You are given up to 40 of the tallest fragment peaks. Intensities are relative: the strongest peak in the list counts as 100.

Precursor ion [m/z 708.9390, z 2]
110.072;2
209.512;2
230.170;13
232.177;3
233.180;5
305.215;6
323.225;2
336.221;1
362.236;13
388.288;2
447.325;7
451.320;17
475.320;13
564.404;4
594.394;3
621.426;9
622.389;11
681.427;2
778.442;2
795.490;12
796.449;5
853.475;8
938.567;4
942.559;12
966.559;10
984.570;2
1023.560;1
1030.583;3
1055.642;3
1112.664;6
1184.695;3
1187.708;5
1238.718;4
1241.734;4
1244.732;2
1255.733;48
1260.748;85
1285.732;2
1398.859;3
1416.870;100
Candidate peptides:
1) (tmtpro)-GIFSSGLK(tmtpro), confident, 99%
Modifications: a TMTpro tag on the N-terminus and a TMTpro tag on K8; Elemental formula: C53[13C]14H111N11[15N]4O17; Monoisotopic mass: 1415.8633 Da; Precursor error: +0.1 ppm; Explained intensity: 54%; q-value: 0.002; From protein: succinate--CoA ligase (GDP-forming) (SUCLG2, A0A9F2W941); Residues: 95-102; Organism: Python bivittatus; Residues whose order the peaks leave open: none
Assignments: 451.320 (y1), 564.404 (y2), 621.426 (y3), 795.490 (y5), 942.559 (y6), 1055.642 (y7), 362.236 (b1), 475.320 (b2), 622.389 (b3), 796.449 (b5), 853.475 (b6), 966.559 (b7), 778.442 (b5-H2O), 447.325 (a2), 594.394 (a3), 938.567 (a7), 1416.870 (precursor), 305.215 (whole tag)

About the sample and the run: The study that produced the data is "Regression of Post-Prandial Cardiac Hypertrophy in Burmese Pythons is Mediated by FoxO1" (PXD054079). The material is from Python bivittatus. Sample conditions: material: heart ventricle tissue; mixed: pooled feeding timepoints (TMT multiplex). The proteins underwent trypsin digestion. The experiment used Q Exactive HF-X as its mass spectrometer. Where isotope peaks gave a fragment's charge, it was converted to its singly charged m/z.